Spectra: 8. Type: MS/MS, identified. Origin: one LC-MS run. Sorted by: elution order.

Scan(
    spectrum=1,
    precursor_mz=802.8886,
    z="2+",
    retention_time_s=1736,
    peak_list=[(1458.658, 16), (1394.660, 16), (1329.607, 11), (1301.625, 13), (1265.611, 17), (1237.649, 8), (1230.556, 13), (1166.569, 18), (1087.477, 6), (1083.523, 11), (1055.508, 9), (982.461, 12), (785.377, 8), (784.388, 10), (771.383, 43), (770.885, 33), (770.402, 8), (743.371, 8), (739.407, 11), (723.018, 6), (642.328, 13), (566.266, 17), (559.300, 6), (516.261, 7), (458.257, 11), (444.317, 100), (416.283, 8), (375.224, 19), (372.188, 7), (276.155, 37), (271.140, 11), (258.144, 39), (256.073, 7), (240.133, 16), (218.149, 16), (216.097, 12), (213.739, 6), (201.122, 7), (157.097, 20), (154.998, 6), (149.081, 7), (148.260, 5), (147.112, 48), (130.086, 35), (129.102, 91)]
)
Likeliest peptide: GVNTGGREPNTM(+15.99)VEK (confident)
Peak labels: y1 147.112, y2 276.155, y3 375.224, b2 157.097, b3 271.140, b4 372.188, b7 642.328, b8 771.383, b10 982.461, b11 1083.523, b12 1230.556, b13 1329.607, b14 1458.658, y1-NH3 130.086, y2-H2O 258.144, y4-CH4SO 458.257, y7-CH4SO 770.402, b14-CH4SO 1394.660, a2 129.102, a13 1301.625, p-CH4SO^2 770.885, internal NT 216.097

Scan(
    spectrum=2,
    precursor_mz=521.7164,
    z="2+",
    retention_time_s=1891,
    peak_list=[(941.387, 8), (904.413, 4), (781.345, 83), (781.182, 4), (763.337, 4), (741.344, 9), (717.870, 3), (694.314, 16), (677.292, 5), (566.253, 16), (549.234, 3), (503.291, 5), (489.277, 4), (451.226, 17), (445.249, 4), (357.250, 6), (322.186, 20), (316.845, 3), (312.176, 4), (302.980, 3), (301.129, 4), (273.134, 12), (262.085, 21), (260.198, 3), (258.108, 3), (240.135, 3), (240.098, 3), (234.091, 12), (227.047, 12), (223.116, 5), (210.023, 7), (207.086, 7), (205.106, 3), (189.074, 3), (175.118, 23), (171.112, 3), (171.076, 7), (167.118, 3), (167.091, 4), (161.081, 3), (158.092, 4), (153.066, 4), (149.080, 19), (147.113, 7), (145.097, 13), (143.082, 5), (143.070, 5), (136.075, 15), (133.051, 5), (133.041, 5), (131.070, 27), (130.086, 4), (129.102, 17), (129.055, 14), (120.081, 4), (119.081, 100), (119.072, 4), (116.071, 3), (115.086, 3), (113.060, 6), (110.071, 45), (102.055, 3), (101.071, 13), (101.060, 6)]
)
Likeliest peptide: TC(+57.02)SQDEFR (confident)
Peak labels: y1 175.118, y2 322.186, y3 451.226, y4 566.253, y5 694.314, y6 781.345, b2 262.085, y1-NH3 158.092, y4-NH3 549.234, y5-NH3 677.292, y6-H2O 763.337, a2 234.091, imm. Q 101.071, imm. E 102.055, imm. F 120.081, imm. C(cam) 133.041

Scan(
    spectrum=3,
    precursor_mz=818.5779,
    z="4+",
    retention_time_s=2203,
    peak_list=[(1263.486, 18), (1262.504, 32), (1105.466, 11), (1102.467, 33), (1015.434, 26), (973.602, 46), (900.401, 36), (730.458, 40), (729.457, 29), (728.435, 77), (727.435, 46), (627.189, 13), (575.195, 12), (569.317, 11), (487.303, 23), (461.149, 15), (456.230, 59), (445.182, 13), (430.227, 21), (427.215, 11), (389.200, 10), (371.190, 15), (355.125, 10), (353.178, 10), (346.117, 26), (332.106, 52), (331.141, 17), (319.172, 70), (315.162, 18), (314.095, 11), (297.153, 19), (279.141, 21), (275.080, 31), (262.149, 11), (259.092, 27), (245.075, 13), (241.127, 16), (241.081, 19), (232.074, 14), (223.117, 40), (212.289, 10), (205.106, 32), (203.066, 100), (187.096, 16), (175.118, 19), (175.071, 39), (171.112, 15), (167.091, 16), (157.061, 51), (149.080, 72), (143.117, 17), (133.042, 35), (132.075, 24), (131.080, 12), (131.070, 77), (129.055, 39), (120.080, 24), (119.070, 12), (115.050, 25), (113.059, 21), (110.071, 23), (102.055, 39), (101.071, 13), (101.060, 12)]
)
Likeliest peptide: SDEENC(+57.02)AVATC(+57.02)RPDEFQC(+57.02)SDGNC(+57.02)IHGSR (fairly confident)
Peak labels: y1 175.118, y2 262.149, y3 319.172, y4 456.230, y5 569.317, y8 900.401, y9 1015.434, y10 1102.467, y11 1262.504, b2 203.066, b3 332.106, b4 461.149, b5 575.195, b3-H2O 314.095, a2 175.071, internal C(+57.02)AV 331.141, internal NC(+57.02)A 346.117, internal NC(+57.02)AV 445.182, imm. Q 101.071, imm. E 102.055, imm. H 110.071, imm. F 120.080, imm. C(cam) 133.042

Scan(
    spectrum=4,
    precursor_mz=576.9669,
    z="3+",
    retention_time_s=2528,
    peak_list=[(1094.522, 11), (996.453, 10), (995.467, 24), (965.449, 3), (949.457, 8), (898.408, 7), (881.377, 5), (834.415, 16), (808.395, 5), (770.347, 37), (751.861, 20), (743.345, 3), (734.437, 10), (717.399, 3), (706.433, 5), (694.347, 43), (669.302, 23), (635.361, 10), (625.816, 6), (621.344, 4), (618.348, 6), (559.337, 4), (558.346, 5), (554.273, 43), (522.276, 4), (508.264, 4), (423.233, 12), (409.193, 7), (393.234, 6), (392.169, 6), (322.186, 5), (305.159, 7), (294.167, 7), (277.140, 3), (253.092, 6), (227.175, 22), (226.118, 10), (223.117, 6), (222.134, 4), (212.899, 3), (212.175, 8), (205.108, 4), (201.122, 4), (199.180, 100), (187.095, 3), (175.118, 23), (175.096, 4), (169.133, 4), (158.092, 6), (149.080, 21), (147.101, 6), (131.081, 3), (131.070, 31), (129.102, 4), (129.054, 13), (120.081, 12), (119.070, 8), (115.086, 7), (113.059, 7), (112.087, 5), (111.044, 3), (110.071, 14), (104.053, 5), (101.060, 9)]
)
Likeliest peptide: LLDHRVPQTDMTFR (confident)
Peak labels: y1 175.118, y2 322.186, y3 423.233, y4 554.273, y5 669.302, y6 770.347, y7 898.408, y8 995.467, y9 1094.522, y10^2 625.816, y11^2 694.347, y12^2 751.861, y13^2 808.395, b2 227.175, b5 635.361, y1-NH3 158.092, y2-NH3 305.159, y7-NH3 881.377, y12-NH3^2 743.345, b6-NH3 717.399, a2 199.180, internal PQ 226.118, internal DH 253.092, internal HR 294.167, internal HRV 393.234, internal DHR 409.193, internal DHRV 508.264, internal LDHR 522.276, imm. M 104.053, imm. H 110.071, imm. R-NH3 112.087, imm. F 120.081

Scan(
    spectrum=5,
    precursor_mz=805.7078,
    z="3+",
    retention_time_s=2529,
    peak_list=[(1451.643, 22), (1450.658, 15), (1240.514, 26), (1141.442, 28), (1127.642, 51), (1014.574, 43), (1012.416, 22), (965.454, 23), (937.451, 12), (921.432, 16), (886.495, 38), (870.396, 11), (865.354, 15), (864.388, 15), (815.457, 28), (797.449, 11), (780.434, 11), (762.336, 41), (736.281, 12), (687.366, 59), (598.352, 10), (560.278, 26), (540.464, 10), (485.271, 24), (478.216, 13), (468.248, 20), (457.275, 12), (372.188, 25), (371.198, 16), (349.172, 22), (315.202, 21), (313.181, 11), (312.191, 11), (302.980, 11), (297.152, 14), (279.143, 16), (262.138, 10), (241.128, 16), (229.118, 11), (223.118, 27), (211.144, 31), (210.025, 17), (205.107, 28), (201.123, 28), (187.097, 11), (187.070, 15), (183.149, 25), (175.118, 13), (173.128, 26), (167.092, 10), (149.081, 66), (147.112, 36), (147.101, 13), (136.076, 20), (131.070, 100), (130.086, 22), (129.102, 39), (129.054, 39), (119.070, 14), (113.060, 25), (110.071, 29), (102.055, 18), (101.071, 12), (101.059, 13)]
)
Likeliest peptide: EGAQANRHTPLVEFEEEESDK (confident)
Peak labels: y1 147.112, y2 262.138, y3 349.172, y4 478.216, y7 865.354, y8 1012.416, y9 1141.442, y10 1240.514, y12 1450.658, b2 187.070, b9 965.454, y1-H2O 129.102, y1-NH3 130.086, a1 102.055, imm. Q 101.071, imm. H 110.071

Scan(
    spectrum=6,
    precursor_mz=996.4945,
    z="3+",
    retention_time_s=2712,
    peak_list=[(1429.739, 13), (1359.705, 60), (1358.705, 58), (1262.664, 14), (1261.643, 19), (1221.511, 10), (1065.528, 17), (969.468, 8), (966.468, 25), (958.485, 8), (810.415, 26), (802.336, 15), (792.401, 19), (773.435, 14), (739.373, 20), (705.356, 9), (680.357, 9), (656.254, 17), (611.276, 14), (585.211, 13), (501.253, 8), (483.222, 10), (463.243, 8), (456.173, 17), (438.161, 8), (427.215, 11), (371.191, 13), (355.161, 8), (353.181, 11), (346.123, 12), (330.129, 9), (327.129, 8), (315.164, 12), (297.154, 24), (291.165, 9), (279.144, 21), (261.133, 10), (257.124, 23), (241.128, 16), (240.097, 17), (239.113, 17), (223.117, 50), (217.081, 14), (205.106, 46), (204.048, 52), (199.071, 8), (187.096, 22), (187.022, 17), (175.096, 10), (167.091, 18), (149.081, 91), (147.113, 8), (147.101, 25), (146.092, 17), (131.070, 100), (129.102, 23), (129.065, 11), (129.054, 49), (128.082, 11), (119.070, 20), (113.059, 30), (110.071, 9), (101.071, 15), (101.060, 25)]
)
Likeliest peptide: QQSEEAFPQEQQKAPPVVGGFNSNVGSK (fairly confident)
Peak labels: y1 147.113, y3 291.165, y7 705.356, y7^2 353.181, y10 966.468, y11 1065.528, y13 1261.643, y14 1358.705, y15 1429.739, b2 257.124, y1-H2O 129.102, b2-H2O 239.113, b2-NH3 240.097, b3-NH3 327.129, b4-NH3 456.173, b5-NH3 585.211, b6-NH3 656.254, b7-H2O 802.336, a1 101.071, internal EEA 330.129, internal SEE 346.123, internal PQE 355.161, internal PQEQ 483.222, internal PQEQQ 611.276, internal PQEQQK 739.373, y14 M+1 1359.705

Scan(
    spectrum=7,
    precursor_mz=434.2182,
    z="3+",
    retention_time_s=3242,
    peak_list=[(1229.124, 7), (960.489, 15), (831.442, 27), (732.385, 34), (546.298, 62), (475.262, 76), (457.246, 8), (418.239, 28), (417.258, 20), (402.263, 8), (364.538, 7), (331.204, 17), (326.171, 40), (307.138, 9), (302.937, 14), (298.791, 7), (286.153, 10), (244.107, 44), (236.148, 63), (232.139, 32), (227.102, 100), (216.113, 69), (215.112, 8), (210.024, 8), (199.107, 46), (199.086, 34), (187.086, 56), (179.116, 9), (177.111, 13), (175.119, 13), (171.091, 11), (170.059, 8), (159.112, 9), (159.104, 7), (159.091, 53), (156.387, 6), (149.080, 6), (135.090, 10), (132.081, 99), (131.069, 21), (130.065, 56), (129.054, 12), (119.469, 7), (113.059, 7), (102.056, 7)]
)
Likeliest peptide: GWPEVWAGSVGR (confident)
Peak labels: y1 175.119, y2 232.139, y3 331.204, y4 418.239, y5 475.262, y6 546.298, y7 732.385, y8 831.442, y9 960.489, b2 244.107, y2-NH3 215.112, y5-H2O 457.246, a2 216.113, internal PE-CO 199.107, internal PE 227.102, internal VW 286.153, internal PEV 326.171, imm. E 102.056, imm. W 159.091

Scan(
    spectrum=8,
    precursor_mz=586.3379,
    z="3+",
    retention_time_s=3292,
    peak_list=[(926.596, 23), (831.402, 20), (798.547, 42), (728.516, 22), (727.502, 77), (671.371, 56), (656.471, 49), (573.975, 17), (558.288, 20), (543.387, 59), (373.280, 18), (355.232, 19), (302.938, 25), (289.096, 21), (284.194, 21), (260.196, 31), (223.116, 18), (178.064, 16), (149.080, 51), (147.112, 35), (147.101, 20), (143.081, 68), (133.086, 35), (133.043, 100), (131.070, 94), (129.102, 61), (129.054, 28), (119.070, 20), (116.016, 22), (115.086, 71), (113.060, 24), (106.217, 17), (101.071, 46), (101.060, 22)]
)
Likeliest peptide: AAAKESLC(+57.02)QAALGLILK (confident)
Peak labels: y1 147.112, y2 260.196, y3 373.280, y5 543.387, y6 656.471, y7 727.502, y8 798.547, y9 926.596, b2 143.081, b6 558.288, b7 671.371, b8 831.402, y1-H2O 129.102, a2 115.086, internal LGL 284.194, internal C(+57.02)Q 289.096, internal ALGL 355.232, imm. Q 101.071, imm. C(cam) 133.043

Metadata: The origin of the sample is Homo sapiens. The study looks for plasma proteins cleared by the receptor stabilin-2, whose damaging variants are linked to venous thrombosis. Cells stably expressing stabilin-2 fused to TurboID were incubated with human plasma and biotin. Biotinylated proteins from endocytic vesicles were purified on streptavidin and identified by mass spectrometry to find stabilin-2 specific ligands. Recorded for this sample: material: cultured cells incubated with human plasma; treatment: human plasma and biotin (TurboID proximity labeling); extract: streptavidin pull-down of biotinylated proteins. Digested with trypsin. Acquired on Q Exactive with HCD.